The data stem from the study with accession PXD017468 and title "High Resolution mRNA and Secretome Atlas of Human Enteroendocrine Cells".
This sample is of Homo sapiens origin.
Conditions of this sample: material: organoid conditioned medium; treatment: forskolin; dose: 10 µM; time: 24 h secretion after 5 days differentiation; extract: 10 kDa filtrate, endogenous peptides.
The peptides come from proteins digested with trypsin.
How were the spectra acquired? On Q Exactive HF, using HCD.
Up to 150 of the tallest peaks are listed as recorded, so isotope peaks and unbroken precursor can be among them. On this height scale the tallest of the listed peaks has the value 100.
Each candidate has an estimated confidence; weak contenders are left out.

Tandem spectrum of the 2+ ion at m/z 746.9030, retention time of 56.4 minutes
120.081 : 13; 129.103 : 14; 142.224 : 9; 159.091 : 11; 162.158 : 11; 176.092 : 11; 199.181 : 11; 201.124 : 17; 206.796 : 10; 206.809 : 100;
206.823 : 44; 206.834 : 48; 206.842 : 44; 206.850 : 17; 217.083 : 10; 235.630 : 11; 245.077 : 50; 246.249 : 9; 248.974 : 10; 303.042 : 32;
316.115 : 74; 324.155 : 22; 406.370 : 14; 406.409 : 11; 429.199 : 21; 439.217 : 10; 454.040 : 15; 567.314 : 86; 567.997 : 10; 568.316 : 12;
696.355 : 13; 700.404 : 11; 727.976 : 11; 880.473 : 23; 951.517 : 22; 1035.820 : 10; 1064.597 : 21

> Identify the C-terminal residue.
Lysine, K.

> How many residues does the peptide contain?
It has 14 residues.

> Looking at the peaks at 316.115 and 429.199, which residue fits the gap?
gap=113.084; residue=leucine or isoleucine (L/I); residue mass=113.084

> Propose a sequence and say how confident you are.
DEAILAALEPPEPK (confidence 0.99)

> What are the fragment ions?
129.103 y1-H2O
217.083 a2
245.077 b2
316.115 b3
324.155 int EPP
429.199 b4
567.314 y5
568.316 y5 13C
696.355 y6
880.473 y8
951.517 y9
1064.597 y10

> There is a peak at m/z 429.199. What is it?
That peak, m/z 429.199, is b4: the first 4 residues (DEAI), charge 1+.

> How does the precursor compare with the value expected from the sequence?
m/z calculated: 746.8983. Resulting error: +6.3 ppm.